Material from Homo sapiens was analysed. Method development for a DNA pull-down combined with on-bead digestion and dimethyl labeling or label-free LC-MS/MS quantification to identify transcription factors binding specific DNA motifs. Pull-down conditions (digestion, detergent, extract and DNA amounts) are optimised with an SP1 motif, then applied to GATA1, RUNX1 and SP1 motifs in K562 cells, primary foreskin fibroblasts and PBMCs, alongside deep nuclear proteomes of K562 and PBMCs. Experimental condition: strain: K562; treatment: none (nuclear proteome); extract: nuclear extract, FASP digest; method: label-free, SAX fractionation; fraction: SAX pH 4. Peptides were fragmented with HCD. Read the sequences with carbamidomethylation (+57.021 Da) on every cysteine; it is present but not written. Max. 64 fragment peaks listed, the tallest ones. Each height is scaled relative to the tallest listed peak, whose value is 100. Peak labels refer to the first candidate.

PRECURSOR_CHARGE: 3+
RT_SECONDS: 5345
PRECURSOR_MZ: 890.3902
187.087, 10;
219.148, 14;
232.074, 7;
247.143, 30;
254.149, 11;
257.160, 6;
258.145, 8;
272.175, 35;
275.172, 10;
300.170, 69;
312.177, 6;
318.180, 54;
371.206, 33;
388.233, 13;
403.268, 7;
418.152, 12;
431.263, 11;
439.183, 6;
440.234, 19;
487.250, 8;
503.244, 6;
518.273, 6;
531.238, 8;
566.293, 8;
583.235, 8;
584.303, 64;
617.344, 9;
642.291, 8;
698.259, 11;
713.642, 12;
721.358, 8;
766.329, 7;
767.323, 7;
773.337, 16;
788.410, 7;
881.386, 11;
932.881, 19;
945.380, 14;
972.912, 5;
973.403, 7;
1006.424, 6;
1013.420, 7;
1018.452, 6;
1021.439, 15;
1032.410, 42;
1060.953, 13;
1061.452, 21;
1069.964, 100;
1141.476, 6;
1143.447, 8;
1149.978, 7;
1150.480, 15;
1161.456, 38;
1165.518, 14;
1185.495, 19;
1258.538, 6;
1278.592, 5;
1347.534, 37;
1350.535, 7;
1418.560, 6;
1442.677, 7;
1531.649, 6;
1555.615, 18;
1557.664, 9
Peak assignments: 187.09 [y3-NH3^2+]; 232.07 [internal AC]; 257.16 [y2-H2O]; 258.15 [y2-NH3]; 272.18 [a2]; 275.17 [y2]; 300.17 [b2]; 371.21 [b3]; 418.15 [internal WAC]; 487.25 [y4]; 503.24 [a4]; 531.24 [b4]; 566.29 [y5-H2O]; 583.24 [internal PPSEGD]; 584.30 [y5]; 721.36 [y6]; 881.39 [y7]; 972.91 [y16^2+]; 1018.45 [y8]; 1021.44 [y17^2+]; 1060.95 [y18-H2O^2+]; 1061.45 [y18-NH3^2+]; 1069.96 [y18^2+]; 1141.48 [y19-NH3^2+]; 1149.98 [y19^2+]; 1150.48 [y19^2+ isotope]; 1165.52 [y9]; 1185.50 [y20^2+]; 1278.59 [y10]
Best match: IWACPPSEGDDYIFHCHPPDQK
Certainty: high, 99%
Mods: only the fixed ones | Elemental formula: C119H165N31O36S2 | Monoisotopic mass: 2668.1475 Da | Error: +0.5 ppm | Observed mass: 2668.149 Da
Another precursor seems to contribute: VFALWESGDMSDQHR/2 at m/z 889.40, with 247.14 [b2]; 312.18 [y2]; 318.18 [b3]; 431.26 [b4]; 440.23 [y3]; 617.34 [b5]; 642.29 [y5]; 773.34 [y6]; 945.38 [y8]; 1032.41 [y9]; 1161.46 [y10]; 1347.53 [y11]; 1531.65 [y13]